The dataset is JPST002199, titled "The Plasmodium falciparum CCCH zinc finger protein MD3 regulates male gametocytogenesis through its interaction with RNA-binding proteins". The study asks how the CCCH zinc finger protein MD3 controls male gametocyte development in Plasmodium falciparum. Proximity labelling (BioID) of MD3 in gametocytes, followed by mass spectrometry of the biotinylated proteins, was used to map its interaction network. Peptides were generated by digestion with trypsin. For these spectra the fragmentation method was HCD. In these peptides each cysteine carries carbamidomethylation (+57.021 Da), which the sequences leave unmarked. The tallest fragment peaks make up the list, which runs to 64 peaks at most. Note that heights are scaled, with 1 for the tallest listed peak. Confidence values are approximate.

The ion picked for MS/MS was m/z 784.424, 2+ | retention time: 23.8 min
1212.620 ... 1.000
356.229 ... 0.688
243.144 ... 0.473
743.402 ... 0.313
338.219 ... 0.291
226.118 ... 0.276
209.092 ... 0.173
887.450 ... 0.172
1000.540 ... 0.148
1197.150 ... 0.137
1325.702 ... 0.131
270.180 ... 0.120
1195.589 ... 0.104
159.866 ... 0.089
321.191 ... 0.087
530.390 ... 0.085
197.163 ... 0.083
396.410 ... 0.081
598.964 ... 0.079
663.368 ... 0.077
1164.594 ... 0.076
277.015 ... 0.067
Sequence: NKLPDIGSPATNNVK (confidence 90%)
Elemental formula: C67H114N20O23
Calculated mass: 1566.8366 Da
Bonds covered: 5 of 14
Stretches of unproven order: N1-K2, P4-D5, G7-S8, P9-K15
Ion assignments: 226.12: b2-NH3; 243.14: b2; 338.22: b3-H2O; 356.23: b3; 743.40: y7; 887.45: y9; 1000.54: y10; 1195.59: y12-NH3; 1212.62: y12; 1325.70: y13